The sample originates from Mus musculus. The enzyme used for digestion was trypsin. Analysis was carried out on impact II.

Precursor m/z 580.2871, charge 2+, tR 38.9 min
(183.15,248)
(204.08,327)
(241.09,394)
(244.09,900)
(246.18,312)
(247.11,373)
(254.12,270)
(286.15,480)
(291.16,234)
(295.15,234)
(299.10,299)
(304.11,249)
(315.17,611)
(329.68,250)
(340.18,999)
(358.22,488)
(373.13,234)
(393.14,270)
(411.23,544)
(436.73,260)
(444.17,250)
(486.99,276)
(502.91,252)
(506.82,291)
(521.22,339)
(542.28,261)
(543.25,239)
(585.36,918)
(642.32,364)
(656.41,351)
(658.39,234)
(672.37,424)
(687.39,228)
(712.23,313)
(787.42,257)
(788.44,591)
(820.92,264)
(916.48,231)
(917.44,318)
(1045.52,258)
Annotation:
- 244.09: b2
- 246.18: y2
- 340.18: internal PIE
- 373.13: b3
- 585.36: y5
- 656.41: y6
- 787.42: y7
- 916.48: y8
- 1045.52: y9
Best hit: NEEMAPIEVK (high)
Elemental formula: C49H82N12O18S | Intensity explained: 30% | Backbone bonds with an ion: 6 of 9 | Protein: 3-ketoacyl-CoA thiolase, mitochondrial (Acaa2, Q8BWT1) | Residues: 200-209 | Peptide ends: one end was not made by the enzyme | Residues whose order the peaks leave open: P6-E8, V9-K10